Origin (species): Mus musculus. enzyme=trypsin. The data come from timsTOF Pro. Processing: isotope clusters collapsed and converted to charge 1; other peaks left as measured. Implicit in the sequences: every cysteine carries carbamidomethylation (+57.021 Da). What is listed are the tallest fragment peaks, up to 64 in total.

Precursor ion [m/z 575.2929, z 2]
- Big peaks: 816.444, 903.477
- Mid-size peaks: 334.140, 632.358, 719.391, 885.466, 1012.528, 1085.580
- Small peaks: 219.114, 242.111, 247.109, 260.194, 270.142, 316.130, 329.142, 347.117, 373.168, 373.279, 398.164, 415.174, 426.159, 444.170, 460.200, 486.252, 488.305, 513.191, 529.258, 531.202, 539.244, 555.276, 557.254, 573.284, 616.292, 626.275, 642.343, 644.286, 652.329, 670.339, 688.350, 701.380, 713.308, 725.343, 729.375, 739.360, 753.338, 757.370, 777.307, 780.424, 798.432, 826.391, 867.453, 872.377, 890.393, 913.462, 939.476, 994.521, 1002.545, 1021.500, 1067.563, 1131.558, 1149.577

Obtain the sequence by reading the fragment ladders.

The precursor's neutral mass is 1148.571 Da, given m/z 575.2929 and charge 2+.

y ions: C-terminus first, starting mass water plus a proton (19.018):
y2 260.194: +241.176 = a gap that fits K + L/I (order open)
y3 373.279: +113.085 = L/I
y4 488.305: +115.026 = D
y6 632.358: +144.053 = a gap that fits G + S (order open)
y7 719.391: +87.033 = S
y8 816.444: +97.053 = P
y9 903.477: +87.033 = S
y10 1002.545: +99.068 = V
From the final y ion to the whole peptide (MH+): 147.03 = M(+15.99)

b-ion series, N-terminus onward, starting at 1.007 (a proton):
b2 247.109: +246.102 = a gap that fits M(+15.99) + V (order open)
b3 334.140: +87.031 = S
b(n) 777.307: +443.167 = a gap, not read here
b(n) 890.393: +113.086 = L/I
Mass difference, last b ion to MH+ minus H2O: 241.17 = a gap that fits K + L/I (order open)

So far the sequence reads M[Oxidation]VSPS[gap 144.053]DL[gap 241.176], with masses in place of the unread parts. Read L as L or I.

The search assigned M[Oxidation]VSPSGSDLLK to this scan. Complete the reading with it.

144.053 = GS (calculated 144.053)
241.176 = LK (calculated 241.179)
The whole peptide comes to 1148.575 Da, against 1148.571 measured.

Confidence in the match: confident, 99%
Assigned peaks:
| m/z | ion |
|---|---|
| 816.44 | y8 |
| 903.48 | y9 |
| 719.39 | y7 |
| 334.14 | b3 |
| 632.36 | y6 |
| 885.47 | y9-18 |
| 1002.55 | y10 |
| 557.25 | internal-PSGSDL |
| 444.17 | internal-PSGSD |
| 247.11 | b2 |
| 1149.58 | p |
| 219.11 | a2 |
| 270.14 | b3-64 |
| 798.43 | y8-18 |
| 373.28 | y3 |
| 488.31 | y4 |
| 777.31 | b8 |
| 713.31 | b8-64 |
| 701.38 | y7-18 |
| 826.39 | b9-64 |
| 890.39 | b9 |
| 316.13 | b3-18 |
| 260.19 | y2 |
| 329.14 | internal-SPSG |
| 872.38 | b9-18 |
| 242.11 | internal-PSG |
| 939.48 | b10-64 |
| 347.12 | internal-SGSD |
| 373.17 | internal-GSDL |